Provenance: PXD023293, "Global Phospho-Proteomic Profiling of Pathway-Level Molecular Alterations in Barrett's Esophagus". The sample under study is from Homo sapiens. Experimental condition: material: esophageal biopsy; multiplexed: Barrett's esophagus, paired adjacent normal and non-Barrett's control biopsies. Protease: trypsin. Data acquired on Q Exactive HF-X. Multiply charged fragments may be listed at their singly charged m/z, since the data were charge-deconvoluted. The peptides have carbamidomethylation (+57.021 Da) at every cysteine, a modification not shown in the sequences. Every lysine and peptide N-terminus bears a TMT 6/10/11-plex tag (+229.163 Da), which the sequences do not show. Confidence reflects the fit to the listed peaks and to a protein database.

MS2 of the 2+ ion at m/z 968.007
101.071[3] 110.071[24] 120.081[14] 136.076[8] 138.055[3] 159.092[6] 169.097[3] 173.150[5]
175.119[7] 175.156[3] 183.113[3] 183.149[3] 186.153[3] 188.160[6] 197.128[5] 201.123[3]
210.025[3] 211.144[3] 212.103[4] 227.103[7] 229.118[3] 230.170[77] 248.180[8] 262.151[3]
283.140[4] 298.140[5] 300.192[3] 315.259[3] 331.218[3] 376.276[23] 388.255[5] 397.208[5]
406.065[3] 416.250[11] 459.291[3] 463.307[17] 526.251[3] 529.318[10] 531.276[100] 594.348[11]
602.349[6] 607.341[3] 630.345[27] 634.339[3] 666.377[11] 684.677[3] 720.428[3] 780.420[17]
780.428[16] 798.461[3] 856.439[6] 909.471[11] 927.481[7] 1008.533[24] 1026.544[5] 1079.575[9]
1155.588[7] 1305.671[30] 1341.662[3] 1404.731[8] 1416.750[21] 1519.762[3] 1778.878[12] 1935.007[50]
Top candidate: WDVPEAVEWMSK
How sure: almost certain
Elemental formula: C84[13C]8H137N17[15N]2O24S | Calculated monoisotopic mass: 1934.0014 Da | Intensity explained: 70% | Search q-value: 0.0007
Marked peaks: imm(W) 159.092; internal VP 197.128; internal VE-CO 201.123; internal PE 227.103; internal VE 229.118; cleaved tag 230.170; internal PEA 298.140; y1 376.276; a1 388.255; internal VPEA 397.208; b1 416.250; y2 463.307; internal PEAVE 526.251; b2 531.276; y3 594.348; a3 602.349; b3 630.345; y4 780.428; b5 856.439; y5 909.471; b6 927.481; y6 1008.533; b7 1026.544; y7 1079.575; b8 1155.588; y9 1305.671; b9 1341.662; y10 1404.731; y11 1519.762; parent 1935.007